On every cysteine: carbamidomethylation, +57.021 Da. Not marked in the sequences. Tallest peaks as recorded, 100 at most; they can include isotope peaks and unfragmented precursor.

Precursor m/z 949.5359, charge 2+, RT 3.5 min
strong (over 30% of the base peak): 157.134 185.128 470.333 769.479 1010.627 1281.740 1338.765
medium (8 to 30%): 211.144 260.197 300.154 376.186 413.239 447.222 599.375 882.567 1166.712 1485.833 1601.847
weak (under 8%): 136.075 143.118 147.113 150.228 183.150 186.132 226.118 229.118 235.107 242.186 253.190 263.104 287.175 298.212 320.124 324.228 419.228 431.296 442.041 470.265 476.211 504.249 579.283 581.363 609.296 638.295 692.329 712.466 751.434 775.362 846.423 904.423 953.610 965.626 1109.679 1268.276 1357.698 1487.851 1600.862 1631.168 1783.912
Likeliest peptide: IALDFGN[+0.9840]GVGALGLEPILK (confidence 0.99)
Modifications: deamidation on N7
Chemical formula: C88H144N20O26
Mass error: +0.6 ppm
Explained intensity: 90%
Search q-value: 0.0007
Order taken from the database: I1-A2, P16-I17
Identified fragments:
ion	m/z
y1 +K	147.11
y2 +L	260.20
y4 +PI	470.33
y5 +E	599.38
y6 +L	712.47
y7 +G	769.48
y8 +L	882.57
y9 +A	953.61
y10 +G	1010.63
y11 +V	1109.68
y12 +G	1166.71
y13 +N[+0.9840]	1281.74
y14 +G	1338.77
y15 +F	1485.83
y16 +D	1600.86
b2 +IA	185.13
b3 +L	298.21
b4 +D	413.24
y2-H2O	242.19
y5-H2O	581.36
a2	157.13
int. PI-CO	183.15
int. PI	211.14
int. LD	229.12
int. DF-CO	235.11
int. DF	263.10
int. ALD	300.15
int. DFG	320.12
int. PIL	324.23
int. LDF	376.19
int. ALDF	447.22
b2 13C	186.13

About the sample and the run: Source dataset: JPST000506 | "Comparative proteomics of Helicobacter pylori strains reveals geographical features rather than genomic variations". Experimental condition: organism: Helicobacter pylori. Protein digestion was performed with trypsin.